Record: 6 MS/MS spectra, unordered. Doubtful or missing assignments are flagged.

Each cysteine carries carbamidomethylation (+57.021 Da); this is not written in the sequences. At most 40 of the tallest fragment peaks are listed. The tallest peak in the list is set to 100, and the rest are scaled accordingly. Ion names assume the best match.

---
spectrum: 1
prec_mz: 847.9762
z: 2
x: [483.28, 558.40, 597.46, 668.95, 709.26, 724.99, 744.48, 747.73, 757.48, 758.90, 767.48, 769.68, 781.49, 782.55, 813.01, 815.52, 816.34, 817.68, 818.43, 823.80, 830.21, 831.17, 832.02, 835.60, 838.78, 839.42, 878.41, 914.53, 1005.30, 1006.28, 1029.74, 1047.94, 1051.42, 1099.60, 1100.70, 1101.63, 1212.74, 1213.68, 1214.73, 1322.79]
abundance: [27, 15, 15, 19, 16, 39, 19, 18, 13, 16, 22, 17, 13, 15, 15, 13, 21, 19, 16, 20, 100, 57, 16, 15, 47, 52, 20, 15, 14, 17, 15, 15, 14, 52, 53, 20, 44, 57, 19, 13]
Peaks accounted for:
483.28	b6
558.40	y5
747.73	y14^2+
781.49	b9
815.52	y7
839.42	prec-H2O^2+
914.53	y8
1099.60	y10
1212.74	y11
Assignment: SGGPAILNAVEQALNLK [0.80]; something unlisted [0.20]

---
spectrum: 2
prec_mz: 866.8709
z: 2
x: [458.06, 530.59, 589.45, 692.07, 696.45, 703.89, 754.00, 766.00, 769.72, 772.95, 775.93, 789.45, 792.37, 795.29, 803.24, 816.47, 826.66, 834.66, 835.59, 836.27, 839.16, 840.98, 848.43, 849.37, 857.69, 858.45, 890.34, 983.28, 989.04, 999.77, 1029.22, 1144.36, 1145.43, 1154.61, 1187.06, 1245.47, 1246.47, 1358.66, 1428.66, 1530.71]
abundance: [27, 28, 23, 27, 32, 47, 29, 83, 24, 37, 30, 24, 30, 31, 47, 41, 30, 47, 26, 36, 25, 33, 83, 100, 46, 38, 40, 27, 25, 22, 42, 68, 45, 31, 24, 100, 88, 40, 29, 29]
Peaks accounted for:
458.06	y7^2+
589.45	b6
696.45	y6
766.00	y13^2+
816.47	y14^2+
857.69	prec-H2O^2+
1029.22	y8
1144.36	y9
1145.43	y9 13C
1245.47	y10
1246.47	y10 13C
1358.66	y11
1530.71	y13
Assignment: TTGDITDDW[Dioxidation]SSM[Oxidation]ISR [0.85]; something unlisted [0.15]
Molecular formula: C69H109N19O31S | Cleavages seen: 8 of 14 | Protein match: Alpha-galactosidase (KP509_37G042900, A0A8T2Q8D9) | Stretches of unproven order: G3-D4, S10-R15

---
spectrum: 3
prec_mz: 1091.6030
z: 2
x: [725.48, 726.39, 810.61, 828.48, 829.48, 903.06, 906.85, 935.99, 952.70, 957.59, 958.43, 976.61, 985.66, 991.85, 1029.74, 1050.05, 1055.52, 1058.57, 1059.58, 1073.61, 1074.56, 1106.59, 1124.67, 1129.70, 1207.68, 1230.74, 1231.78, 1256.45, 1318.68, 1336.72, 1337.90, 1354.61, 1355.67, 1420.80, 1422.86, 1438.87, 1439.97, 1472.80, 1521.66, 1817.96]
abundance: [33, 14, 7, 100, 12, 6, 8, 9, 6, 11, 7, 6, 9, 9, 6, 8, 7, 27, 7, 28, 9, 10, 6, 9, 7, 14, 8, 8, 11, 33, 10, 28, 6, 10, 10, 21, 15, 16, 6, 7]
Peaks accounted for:
810.61	y7-H2O
828.48	y7
829.48	y7 13C
952.70	b9
957.59	y8
958.43	y8 13C
976.61	y18-H2O^2+
985.66	y18^2+
1058.57	y9
1059.58	y9 13C
1106.59	b11-H2O
1124.67	b11
1129.70	y10
1207.68	b12-H2O
1230.74	y11
1231.78	y11 13C
1336.72	b13-H2O
1337.90	b13-H2O 13C
1354.61	b13
1355.67	b13 13C
1472.80	y13
Assignment: VITGPLELETATEPPINLFK [0.90]
Molecular formula: C101H164N22O31 | Cleavages seen: 7 of 19 | Protein match: Ferredoxin--NADP reductase, chloroplastic (KP509_29G022800, A0A8T2R720) | Stretches of unproven order: V1-I2, T3-E7, L8-E9, P14-K20

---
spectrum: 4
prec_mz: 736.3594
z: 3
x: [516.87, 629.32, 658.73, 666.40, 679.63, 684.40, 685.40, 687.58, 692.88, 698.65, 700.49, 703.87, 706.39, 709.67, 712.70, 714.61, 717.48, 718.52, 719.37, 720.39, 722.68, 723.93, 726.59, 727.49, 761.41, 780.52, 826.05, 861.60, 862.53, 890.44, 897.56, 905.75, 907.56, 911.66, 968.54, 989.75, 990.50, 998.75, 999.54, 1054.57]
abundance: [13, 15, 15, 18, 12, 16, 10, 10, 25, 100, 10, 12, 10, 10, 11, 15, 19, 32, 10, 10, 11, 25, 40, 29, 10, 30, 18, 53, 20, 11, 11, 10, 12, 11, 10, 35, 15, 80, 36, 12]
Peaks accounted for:
666.40	y6-H2O
684.40	y6
761.41	y14^2+
826.05	y15^2+
861.60	y16^2+
897.56	y8
968.54	y18^2+
Assignment: VGNDVAEYAGSFVNVPHTAMK at M+1 [0.90]
Molecular formula: C97H148N26O31S | Cleavages seen: 6 of 20 | Protein match: Tyrosinase copper-binding domain-containing protein (KP509_24G040700, A0A8T2RX05) | Stretches of unproven order: V1-N3, D4-V5, Y8-V13, N14-V15, P16-K21

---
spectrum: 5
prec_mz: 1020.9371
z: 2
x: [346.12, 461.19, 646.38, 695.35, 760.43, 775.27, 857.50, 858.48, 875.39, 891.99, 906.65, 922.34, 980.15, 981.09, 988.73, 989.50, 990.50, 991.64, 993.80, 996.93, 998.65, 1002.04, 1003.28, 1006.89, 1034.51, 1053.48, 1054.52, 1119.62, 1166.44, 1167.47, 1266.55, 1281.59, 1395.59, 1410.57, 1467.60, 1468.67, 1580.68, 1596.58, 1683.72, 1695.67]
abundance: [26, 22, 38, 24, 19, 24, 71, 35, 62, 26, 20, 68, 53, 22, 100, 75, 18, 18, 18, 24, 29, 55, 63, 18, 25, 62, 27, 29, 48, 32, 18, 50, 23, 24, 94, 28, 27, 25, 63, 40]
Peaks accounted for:
346.12	y3
461.19	y4
646.38	y6
760.43	b7
775.27	y7
857.50	b8-H2O
858.48	b8-H2O 13C
875.39	b8
922.34	y8
1053.48	y9
1054.52	y9 13C
1119.62	b10
1166.44	y10
1167.47	y10 13C
1266.55	b11
1281.59	y11
1395.59	b12
1410.57	y12
1467.60	y13
1468.67	y13 13C
1580.68	b14
1596.58	y14
1683.72	y15
1695.67	b15
Assignment: PFISEGEDLMM[Oxidation]ENADNGR [0.95]
Molecular formula: C83H129N23O33S2 | Cleavages seen: 12 of 17 | Stretches of unproven order: P1-I3, N13-A14, N16-R18

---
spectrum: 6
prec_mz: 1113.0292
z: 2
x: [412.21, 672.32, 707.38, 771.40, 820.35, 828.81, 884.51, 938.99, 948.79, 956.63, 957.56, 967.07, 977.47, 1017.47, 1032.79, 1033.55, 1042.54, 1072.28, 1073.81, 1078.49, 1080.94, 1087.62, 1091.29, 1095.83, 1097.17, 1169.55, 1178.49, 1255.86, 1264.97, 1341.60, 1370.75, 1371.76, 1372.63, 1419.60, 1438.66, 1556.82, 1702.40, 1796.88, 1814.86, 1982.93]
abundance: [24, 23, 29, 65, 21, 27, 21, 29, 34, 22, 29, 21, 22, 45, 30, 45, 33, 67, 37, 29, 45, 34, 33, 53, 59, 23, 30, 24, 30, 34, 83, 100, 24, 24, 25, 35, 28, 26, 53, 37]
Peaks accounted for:
412.21	y4
771.40	y7
884.51	y8
967.07	y18^2+
1169.55	y11
1341.60	b12
1370.75	y13
1556.82	y15
1796.88	b16-NH3
Assignment: YEDNFDANSN[Deamidated]VAIM[Oxidation]VLPAPK [0.45]; YEDNFDAN[Deamidated]SNVAIM[Oxidation]VLPAPK [0.20]; something unlisted [0.35]

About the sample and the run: The sample analysed here came from Ceratopteris richardii. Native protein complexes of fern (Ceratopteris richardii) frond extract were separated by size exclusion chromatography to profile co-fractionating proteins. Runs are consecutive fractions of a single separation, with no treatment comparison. Digestion of the proteins employed trypsin. Tandem mass spectra were obtained on Orbitrap Fusion. Fragment m/z values are accurate only to about 0.5.